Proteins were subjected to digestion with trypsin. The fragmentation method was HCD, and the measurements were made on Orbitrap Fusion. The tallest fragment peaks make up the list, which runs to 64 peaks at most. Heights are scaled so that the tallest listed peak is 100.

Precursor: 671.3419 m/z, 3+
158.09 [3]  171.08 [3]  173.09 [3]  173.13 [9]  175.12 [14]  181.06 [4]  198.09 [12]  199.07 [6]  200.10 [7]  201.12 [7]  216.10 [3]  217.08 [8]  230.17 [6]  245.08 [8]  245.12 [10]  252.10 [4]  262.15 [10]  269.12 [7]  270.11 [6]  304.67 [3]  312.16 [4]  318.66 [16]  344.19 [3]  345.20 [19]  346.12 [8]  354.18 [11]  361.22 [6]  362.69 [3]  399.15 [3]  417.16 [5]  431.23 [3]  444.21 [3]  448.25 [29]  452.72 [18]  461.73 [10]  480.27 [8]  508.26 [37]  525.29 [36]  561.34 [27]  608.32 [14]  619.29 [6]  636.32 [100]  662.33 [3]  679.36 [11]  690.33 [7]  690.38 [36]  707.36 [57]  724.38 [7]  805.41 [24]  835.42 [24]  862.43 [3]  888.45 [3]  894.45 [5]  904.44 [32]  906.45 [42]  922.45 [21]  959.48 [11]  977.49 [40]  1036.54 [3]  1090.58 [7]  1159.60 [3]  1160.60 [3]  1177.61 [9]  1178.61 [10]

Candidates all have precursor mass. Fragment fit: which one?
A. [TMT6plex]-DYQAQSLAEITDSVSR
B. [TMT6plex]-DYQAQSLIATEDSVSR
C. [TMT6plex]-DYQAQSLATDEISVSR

C ([TMT6plex]-DYQAQSLATDEISVSR). How many b and y ions does each candidate match? 14 for A, 13 for B and 17 for C.

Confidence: secure
Ion assignments: 158.09 (y1-NH3) | 173.09 (int AT) | 173.13 (int SL-CO) | 175.12 (y1) | 198.09 (int QS-H2O) | 199.07 (int TD-H2O) | 200.10 (int QA) | 201.12 (int SL) | 216.10 (int QS) | 217.08 (int TD) | 230.17 (intact tag) | 245.08 (int DE) | 245.12 (y2-NH3) | 262.15 (y2) | 344.19 (y3-NH3) | 345.20 (b1) | 346.12 (int TDE) | 361.22 (y3) | 417.16 (int ATDE) | 431.23 (y4-NH3) | 448.25 (y4) | 480.27 (a2) | 508.26 (b2) | 561.34 (y5) | 608.32 (a3) | 619.29 (b3-NH3) | 636.32 (b3) | 679.36 (a4) | 690.33 (b4-NH3) | 690.38 (y6) | 707.36 (b4) | 805.41 (y7) | 835.42 (b5) | 888.45 (y8-H2O) | 894.45 (a6) | 904.44 (b6-H2O) | 906.45 (y8) | 922.45 (b6) | 959.48 (y9-H2O) | 977.49 (y9) | 1090.58 (y10) | 1159.60 (y11-H2O) | 1160.60 (y11-H2O 13C) | 1177.61 (y11) | 1178.61 (y11 13C)